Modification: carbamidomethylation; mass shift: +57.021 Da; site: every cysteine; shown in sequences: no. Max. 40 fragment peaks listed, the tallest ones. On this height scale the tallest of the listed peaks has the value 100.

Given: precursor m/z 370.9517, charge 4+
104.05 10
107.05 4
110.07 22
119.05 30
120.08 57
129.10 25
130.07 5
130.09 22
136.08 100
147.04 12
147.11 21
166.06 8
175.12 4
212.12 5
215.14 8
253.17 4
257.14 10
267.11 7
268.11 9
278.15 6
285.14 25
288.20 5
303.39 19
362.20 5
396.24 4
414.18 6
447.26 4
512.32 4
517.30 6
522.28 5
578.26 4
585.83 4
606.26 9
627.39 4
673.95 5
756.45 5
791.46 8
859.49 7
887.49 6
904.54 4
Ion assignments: 147.11 = y1 +K, 278.15 = y2 +M, 522.28 = y4 +PF, 791.46 = y6 +LR, 396.24 = y6++, 904.54 = y7 +I, 517.30 = y8++ +E, 585.83 = y9++ +H, 129.10 = y1-H2O, 130.09 = y1-NH3, 257.14 = internal-FH-CO, 267.11 = internal-HE, 285.14 = internal-FH, 414.18 = internal-FHE, 512.32 = internal-EILR, 104.05 = Imm-M, 110.07 = Imm-H, 120.08 = Imm-F, 136.08 = Imm-Y
Proposed sequence: YFHEILRPFMK
Certainty: 0.99
PTMs: none; Monoisotopic mass: 1479.7697 Da; Precursor error: +5.4 ppm; Order taken from the database: Y1-F2, L6-R7, P8-F9

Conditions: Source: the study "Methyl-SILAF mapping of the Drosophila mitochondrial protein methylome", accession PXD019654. Sample: Drosophila melanogaster. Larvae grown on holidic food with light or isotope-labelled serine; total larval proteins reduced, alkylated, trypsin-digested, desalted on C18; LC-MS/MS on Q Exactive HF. Enzyme used for proteolysis: trypsin. Ion dissociation was performed by HCD.